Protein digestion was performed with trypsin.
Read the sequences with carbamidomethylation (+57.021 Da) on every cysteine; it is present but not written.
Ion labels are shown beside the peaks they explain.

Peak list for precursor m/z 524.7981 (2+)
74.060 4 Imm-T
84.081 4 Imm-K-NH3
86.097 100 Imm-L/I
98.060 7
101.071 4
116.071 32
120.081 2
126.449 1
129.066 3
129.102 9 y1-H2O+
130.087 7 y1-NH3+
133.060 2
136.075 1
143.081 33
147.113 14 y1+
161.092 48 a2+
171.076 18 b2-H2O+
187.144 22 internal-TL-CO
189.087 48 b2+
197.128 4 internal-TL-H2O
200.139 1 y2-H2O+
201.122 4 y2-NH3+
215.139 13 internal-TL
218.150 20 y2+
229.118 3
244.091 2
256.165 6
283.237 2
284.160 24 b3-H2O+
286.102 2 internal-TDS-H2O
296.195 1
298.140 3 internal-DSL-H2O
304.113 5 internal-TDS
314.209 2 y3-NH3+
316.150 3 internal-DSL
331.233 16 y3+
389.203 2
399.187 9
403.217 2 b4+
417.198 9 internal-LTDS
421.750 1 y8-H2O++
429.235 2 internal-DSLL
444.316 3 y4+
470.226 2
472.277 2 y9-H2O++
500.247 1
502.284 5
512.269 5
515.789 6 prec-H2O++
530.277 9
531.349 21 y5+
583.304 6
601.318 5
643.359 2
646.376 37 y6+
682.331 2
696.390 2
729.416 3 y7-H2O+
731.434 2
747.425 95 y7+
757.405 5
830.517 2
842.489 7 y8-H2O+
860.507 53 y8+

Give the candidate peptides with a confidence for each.
STLTDSLLAK
Certainty: confident, 99%
Next best: -

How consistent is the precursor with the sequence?
The theoretical value, m/z 524.7979, yields a relative error of +0.4 ppm.

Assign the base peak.
You are looking at Imm-L/I at m/z 86.097, which corresponds to the immonium ion of leucine or isoleucine.

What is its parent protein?
Elongation factor 2 (SMACR_00852, A0A8S9A7J5), residues 33 to 42.